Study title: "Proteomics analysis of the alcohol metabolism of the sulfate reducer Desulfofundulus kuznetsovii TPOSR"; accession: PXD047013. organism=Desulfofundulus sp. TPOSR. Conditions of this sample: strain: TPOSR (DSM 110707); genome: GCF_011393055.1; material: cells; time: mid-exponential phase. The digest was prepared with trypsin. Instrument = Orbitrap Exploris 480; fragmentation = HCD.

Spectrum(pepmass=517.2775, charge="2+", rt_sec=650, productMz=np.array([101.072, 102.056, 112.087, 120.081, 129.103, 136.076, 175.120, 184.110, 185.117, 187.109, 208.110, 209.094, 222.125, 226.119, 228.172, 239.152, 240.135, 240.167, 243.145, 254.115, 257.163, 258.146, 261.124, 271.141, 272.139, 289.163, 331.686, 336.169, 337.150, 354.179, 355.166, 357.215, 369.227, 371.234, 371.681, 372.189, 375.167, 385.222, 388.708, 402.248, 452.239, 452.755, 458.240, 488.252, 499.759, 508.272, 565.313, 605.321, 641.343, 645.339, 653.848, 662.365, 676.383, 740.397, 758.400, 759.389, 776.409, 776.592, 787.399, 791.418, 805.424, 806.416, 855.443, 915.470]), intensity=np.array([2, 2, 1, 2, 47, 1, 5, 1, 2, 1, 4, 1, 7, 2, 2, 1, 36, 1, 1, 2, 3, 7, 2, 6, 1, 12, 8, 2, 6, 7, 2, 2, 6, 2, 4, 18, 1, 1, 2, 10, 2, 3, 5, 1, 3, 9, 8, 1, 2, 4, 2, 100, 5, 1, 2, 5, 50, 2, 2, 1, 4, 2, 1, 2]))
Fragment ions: 175.120 = y1, 289.163 = y3, 402.248 = y4, 565.313 = y5, 662.365 = y6, 331.686 = y6++, 776.409 = y7, 388.708 = y7++, 452.755 = y8++, 258.146 = b2, 372.189 = b3, 272.139 = y3-NH3, 385.222 = y4-NH3, 645.339 = y6-NH3, 759.389 = y7-NH3, 240.135 = b2-H2O, 354.179 = b3-H2O, 355.166 = b3-NH3, 226.119 = b4-H2O++, 102.056 = a1, 508.272 = precursor-H2O++, 243.145 = internal KN, 261.124 = internal PY, 375.167 = internal NPY, 488.252 = internal NPYL, 112.087 = imm(R-NH3), 136.076 = imm(Y)
Proposed peptide: EKNPYLGGR (prob. 99%)
Molecular formula: C45H72N14O14 | Precursor error: +5.0 ppm | Intensity explained: 68% | Cleavages seen: 7 of 8 | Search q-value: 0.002 | From protein: Quinone-modifying oxidoreductase subunit QmoA (SAMN02745219_03059, A0A1M6L541) | Termini: one end was not made by the enzyme